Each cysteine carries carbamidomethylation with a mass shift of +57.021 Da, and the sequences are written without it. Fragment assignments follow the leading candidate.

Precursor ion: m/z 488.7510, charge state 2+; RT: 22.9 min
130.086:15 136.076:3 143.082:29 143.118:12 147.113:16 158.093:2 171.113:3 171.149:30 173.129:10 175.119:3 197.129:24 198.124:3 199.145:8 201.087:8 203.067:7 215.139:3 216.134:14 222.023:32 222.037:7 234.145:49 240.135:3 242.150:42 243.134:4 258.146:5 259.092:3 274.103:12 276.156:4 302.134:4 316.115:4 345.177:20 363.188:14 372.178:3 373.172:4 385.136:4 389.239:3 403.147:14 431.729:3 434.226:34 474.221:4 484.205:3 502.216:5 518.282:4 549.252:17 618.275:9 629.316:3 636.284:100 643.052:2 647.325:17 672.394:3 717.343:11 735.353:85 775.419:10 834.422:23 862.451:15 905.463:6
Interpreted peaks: 130.086 is y1-NH3, 143.082 is b2, 143.118 is internal AV-CO, 147.113 is y1, 171.113 is internal AV, 171.149 is internal VV-CO, 199.145 is internal VV, 201.087 is internal AE, 203.067 is internal SD, 216.134 is y2-H2O, 234.145 is y2, 242.150 is b3, 274.103 is internal SDA, 302.134 is internal VSD, 316.115 is internal DAE, 345.177 is y3-H2O, 363.188 is y3, 373.172 is internal VSDA, 403.147 is internal SDAE, 434.226 is y4, 549.252 is y5, 618.275 is y6-H2O, 636.284 is y6, 717.343 is y7-H2O, 735.353 is y7, 834.422 is y8, 905.463 is y9
Sequences that fit:
* AAVVSDAESK (secure, 99%)
Modifications: none; Elemental formula: C40H69N11O17; Calculated monoisotopic mass: 975.4873 Da; Precursor error: +0.2 ppm; Explained intensity: 76%; Precursor neutral mass: 975.487 Da
Likely interfering peptide: LSKEEIEK, 2+, precursor 488.27. Ions: 276.156 is y2, 389.239 is y3, 518.282 is y4, 647.325 is y5, 775.419 is y6, 862.451 is y7

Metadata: This one is from Cajanus cajan. Leaf proteomes of pod borer susceptible Cajanus cajan and resistant wild relative Cajanus platycarpus are compared after Helicoverpa armigera herbivory. The design likely includes control and herbivore-fed leaves at time points such as 96 h. Sample conditions: material: leaf. The protein sample was treated with trypsin for digestion. Spectra were acquired on Q Exactive HF.